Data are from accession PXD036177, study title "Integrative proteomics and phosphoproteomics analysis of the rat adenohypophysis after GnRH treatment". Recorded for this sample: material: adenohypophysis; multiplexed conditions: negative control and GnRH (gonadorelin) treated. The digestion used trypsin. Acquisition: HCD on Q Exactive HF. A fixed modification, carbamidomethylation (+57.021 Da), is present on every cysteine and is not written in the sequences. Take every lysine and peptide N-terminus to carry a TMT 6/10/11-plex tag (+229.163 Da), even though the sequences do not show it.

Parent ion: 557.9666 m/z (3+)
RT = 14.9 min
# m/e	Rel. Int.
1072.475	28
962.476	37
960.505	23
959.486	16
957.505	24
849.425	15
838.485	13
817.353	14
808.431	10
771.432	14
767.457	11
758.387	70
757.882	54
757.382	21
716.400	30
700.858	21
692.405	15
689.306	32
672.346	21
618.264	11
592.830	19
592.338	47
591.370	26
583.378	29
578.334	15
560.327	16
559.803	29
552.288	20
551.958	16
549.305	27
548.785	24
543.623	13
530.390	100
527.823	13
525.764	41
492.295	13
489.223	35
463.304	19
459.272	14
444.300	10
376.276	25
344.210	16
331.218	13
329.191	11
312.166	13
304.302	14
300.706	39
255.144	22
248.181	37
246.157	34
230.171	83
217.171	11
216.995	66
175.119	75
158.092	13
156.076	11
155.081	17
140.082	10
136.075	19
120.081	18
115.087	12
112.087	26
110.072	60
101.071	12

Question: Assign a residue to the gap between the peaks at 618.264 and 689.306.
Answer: A difference of 71.042 is observed; it matches alanine (A), residue mass 71.037.

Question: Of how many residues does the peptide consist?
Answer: Number of residues: 13.

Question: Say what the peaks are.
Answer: Q immonium (101.071); R-17 immonium (112.087); y1-17 (158.092); y1 (175.119); tag ion (230.171); y2-17 (255.144); b3^2 (300.706); y3-17 (312.166); y3 (329.191); b1 (331.218); b2 (444.300); y4 (489.223); b7^2 (492.295); b8^2 (527.823); prec-18^3 (551.958); prec-17^3 (552.288); b3-17 (583.378); b9^2 (592.338); y5 (618.264); b10^2 (672.346); y6 (689.306); b11^2 (700.858); b5-17 (767.457); y7 (817.353); b6-17 (838.485); y10 (1072.475)

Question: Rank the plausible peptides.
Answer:
#1 TLRPSAQAECGPR, 99%

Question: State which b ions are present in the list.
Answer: b1, b2, b3, b7, b8, b9, b10 and b11.

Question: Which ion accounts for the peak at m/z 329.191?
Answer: m/z 329.191 is assigned as y3, that is, the last 3 residues (GPR), charge 1+.

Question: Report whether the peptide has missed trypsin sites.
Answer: None were missed.

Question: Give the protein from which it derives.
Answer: tRNA (uracil-O(2)-)-methyltransferase (Trmt44, D3ZS79), residues 64 to 76.